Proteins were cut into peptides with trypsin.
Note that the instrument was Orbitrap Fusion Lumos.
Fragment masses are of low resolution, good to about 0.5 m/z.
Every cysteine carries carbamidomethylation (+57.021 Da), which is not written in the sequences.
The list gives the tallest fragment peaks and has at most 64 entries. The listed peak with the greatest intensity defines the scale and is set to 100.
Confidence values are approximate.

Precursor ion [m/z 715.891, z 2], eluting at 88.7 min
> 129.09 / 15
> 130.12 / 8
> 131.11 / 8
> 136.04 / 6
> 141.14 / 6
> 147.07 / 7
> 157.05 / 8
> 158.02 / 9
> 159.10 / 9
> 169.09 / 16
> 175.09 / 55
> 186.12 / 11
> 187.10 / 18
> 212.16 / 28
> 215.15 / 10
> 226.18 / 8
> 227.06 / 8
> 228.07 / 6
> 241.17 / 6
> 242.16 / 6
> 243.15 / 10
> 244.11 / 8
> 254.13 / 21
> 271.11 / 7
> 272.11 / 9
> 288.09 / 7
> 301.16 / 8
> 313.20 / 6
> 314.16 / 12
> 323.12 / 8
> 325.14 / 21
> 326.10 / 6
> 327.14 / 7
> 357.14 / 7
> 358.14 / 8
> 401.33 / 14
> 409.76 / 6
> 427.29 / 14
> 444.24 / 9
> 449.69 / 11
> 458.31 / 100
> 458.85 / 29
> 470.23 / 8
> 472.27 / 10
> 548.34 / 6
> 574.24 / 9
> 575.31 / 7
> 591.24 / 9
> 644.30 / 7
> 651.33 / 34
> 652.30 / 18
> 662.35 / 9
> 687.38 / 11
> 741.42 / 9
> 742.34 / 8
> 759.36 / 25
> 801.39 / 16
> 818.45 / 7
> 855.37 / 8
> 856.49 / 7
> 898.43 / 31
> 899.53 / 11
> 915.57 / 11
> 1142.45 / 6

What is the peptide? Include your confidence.
GTLEDPNLFIRR (firm, 99%)

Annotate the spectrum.
458.31 [y_7^2+] | 175.09 [y_1] | 254.13 [b_3-18] | 801.39 [y_6-17] | 401.33 [b_4] | 427.29 [y_3-17] | 314.16 [y_2-17] | 687.38 [y_11^2+ or y_5-17] | 915.57 [y_7] | 159.10 [b_2] | 444.24 [y_3] | 272.11 [b_3] | 591.24 [y_4] | 158.02 [y_1-17] | 157.05 [y_1-18] | 131.11 [a_2] | 818.45 [y_6] | 313.20 [y_2-18] | 141.14 [b_2-18] | 409.76 [y_6^2+]

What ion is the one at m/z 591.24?
The peak at m/z 591.24 is y_4: the last 4 residues (FIRR), charge 1+.

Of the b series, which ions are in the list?
b2, b3 and b4.

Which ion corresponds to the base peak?
Identity of m/z 458.31: y_7^2+ - the last 7 residues (PNLFIRR), charge 2+.